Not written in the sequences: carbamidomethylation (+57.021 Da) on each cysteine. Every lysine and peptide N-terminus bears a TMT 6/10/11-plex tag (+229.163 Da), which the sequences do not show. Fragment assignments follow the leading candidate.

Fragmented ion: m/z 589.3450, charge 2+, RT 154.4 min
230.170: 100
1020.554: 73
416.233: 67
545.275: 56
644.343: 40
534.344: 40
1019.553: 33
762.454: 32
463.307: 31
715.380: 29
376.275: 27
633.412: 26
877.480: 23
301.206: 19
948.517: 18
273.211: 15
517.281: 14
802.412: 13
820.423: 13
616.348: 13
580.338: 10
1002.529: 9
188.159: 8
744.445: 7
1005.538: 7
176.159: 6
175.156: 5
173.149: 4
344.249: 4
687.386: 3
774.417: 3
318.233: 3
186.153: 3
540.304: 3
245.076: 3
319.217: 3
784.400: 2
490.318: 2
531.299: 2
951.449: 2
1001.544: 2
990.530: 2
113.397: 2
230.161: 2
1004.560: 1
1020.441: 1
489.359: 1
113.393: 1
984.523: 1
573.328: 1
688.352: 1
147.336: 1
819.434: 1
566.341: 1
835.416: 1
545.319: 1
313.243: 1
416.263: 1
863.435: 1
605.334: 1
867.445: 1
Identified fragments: 230.170 tag ion, 245.076 DE internal, 273.211 a1, 301.206 b1, 376.275 y1, 416.233 b2, 463.307 y2, 517.281 a3, 534.344 y3, 545.275 b3, 580.338 p-H2O²⁺, 616.348 a4, 633.412 y4, 644.343 b4, 687.386 a5, 715.380 b5, 744.445 y5-H2O, 762.454 y5, 774.417 a6, 784.400 b6-H2O, 802.412 b6, 877.480 y6
Peptide matches: {"ADEVASK": 0.99}
PTMs: only the fixed ones | Error: -0.1 ppm | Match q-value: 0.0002 | Taxon: Chlamydomonas reinhardtii | Residues the ladder does not order: none

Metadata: The specimen is from Chlamydomonas reinhardtii. The sample: method: TMT 6-plex, Q Exactive Plus. Peptides were produced with trypsin as the protease. Spectra were acquired by HCD fragmentation.